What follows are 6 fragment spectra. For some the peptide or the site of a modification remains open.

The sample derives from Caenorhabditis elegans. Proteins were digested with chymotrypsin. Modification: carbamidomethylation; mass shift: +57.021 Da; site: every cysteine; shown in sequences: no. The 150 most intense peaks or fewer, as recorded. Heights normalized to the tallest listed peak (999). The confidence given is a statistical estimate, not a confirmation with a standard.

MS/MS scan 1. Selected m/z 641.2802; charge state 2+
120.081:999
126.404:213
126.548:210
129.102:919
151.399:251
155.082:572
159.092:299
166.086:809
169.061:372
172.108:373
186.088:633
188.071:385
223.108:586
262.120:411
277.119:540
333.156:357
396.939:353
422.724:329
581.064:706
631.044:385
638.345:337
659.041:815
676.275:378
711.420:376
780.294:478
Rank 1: not identified

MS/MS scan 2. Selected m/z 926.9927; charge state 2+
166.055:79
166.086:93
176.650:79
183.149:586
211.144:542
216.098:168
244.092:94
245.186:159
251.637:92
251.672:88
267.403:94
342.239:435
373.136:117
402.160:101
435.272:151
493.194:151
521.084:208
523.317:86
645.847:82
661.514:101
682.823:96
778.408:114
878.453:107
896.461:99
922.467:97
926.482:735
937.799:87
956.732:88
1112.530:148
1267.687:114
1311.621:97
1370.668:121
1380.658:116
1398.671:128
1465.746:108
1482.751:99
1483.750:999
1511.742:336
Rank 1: no peptide assigned

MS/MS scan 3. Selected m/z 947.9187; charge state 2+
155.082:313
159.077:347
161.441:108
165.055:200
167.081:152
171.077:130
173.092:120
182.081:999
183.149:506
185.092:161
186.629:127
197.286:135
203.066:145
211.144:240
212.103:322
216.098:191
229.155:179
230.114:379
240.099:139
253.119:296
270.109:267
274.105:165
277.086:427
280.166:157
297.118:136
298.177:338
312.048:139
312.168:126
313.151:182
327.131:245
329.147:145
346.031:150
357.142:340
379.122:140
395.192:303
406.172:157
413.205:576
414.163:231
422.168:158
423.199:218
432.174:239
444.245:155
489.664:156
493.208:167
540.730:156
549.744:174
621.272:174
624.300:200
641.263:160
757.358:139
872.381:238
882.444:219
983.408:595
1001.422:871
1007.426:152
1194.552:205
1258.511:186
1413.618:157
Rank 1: TNGPASGATDEPISDATGAY (probable)
Peak annotations: 182.08: y1+ +Y | 253.12: y2+ +A | 216.10: b2+ +TN | 757.36: b9+ | 872.38: b10+ +D | 1001.42: b11+ +E | 1413.62: b15+ | 423.20: b5-H2O+ | 983.41: b11-H2O+ | 212.10: int GAT-H2O | 230.11: int GAT | 274.11: int SDA | 280.17: int PIS-H2O | 298.18: int PIS | 313.15: int GPAS | 413.21: int PISD

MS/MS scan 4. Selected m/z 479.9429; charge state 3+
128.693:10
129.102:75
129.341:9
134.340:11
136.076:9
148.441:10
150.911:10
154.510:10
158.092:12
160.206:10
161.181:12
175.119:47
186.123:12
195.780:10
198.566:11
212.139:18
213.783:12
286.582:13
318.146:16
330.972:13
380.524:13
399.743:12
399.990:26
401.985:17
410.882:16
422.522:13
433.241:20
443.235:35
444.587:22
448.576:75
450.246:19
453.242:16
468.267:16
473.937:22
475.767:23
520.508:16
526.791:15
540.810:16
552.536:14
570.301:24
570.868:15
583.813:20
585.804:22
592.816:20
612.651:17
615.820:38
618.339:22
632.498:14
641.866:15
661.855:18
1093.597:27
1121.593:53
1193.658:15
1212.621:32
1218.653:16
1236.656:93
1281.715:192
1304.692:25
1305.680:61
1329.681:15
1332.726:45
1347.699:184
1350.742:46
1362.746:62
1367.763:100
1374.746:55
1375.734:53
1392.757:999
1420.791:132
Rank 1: unassigned

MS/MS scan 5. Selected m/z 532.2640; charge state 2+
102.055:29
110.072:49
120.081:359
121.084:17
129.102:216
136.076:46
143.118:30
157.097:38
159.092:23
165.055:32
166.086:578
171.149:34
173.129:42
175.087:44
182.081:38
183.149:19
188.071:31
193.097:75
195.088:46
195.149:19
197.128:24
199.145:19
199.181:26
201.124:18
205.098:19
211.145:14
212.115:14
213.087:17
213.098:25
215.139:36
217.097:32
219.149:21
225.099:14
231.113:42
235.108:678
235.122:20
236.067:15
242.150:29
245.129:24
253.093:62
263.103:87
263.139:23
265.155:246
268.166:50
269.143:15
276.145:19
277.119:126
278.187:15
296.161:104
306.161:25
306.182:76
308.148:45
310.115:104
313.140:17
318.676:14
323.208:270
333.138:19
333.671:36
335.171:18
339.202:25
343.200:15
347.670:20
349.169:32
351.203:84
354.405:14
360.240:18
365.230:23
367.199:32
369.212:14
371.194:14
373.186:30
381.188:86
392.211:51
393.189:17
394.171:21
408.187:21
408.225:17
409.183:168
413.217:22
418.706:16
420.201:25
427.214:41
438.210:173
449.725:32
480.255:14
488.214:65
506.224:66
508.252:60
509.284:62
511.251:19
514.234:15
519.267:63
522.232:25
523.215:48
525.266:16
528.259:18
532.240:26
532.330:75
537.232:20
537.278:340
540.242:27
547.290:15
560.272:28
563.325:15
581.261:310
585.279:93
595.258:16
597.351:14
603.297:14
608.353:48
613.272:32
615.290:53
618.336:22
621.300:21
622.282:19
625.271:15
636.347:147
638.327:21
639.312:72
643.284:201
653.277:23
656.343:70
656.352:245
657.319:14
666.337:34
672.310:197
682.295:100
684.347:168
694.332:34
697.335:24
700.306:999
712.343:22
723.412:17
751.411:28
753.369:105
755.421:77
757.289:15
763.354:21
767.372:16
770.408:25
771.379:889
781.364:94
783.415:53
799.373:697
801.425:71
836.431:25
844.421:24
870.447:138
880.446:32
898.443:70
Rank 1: DFKDHGVVF (probable)
Peak annotations: 166.09: y1+ +F | 265.16: y2+ +V | 801.43: y7+ | 263.10: b2+ +DF | 506.22: b4+ +KD | 643.28: b5+ +H | 700.31: b6+ +G | 799.37: b7+ +V | 898.44: b8+ +V | 449.73: b8++ | 783.42: y7-H2O+ | 392.21: y7-H2O++ | 373.19: b3-H2O+ | 488.21: b4-H2O+ | 625.27: b5-H2O+ | 313.14: b5-H2O++ | 682.30: b6-H2O+ | 781.36: b7-H2O+ | 235.11: a2+ | 615.29: a5+ | 672.31: a6+ | 771.38: a7+ | 870.45: a8+ | 129.10: int GV-CO | 157.10: int GV | 171.15: int VV-CO | 195.09: int HG | 199.15: int VV | 225.10: int DH-CO | 253.09: int DH | 310.12: int DHG | 381.19: int KDH | 409.18: int DHGV | 438.21: int KDHG | 528.26: int FKDH | 110.07: immonium H | 120.08: immonium F | 121.08: immonium F iso1

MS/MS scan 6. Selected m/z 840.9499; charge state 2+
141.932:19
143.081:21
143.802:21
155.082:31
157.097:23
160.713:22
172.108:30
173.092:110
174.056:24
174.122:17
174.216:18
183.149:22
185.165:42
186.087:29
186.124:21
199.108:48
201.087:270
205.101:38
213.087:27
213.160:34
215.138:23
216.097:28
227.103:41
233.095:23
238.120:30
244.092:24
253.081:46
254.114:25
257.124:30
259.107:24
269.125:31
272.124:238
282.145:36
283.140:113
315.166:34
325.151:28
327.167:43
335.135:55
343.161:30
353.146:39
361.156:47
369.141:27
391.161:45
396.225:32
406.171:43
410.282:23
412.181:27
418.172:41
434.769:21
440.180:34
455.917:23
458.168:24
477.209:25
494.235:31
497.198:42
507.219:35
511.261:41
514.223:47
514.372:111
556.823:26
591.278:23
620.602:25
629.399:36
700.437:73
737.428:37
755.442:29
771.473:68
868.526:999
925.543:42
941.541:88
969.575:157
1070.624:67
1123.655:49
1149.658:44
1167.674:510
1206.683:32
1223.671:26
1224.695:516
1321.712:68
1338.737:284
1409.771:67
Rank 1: AEAANGPTTPAADRILL (probable)
Peak annotations: 514.37: y4+ | 629.40: y5+ +D | 700.44: y6+ +A | 771.47: y7+ +A | 868.53: y8+ +P | 434.77: y8++ | 969.58: y9+ +T | 1070.62: y10+ +T | 1167.67: y11+ +P | 1224.70: y12+ +G | 1338.74: y13+ +N | 1409.77: y14+ +A | 201.09: b2+ +AE | 272.12: b3+ +A | 343.16: b4+ +A | 514.22: b6+ +NG | 1149.66: y11-H2O+ | 1206.68: y12-H2O+ | 1321.71: y13-NH3+ | 254.11: b3-H2O+ | 325.15: b4-H2O+ | 440.18: b5-NH3+ | 497.20: b6-NH3+ | 173.09: a2+ | 315.17: a4+ | 143.08: int AA | 155.08: int GP | 186.09: int AN | 199.11: int PT | 257.12: int AAN | 269.13: int NGP | 511.26: int PAADR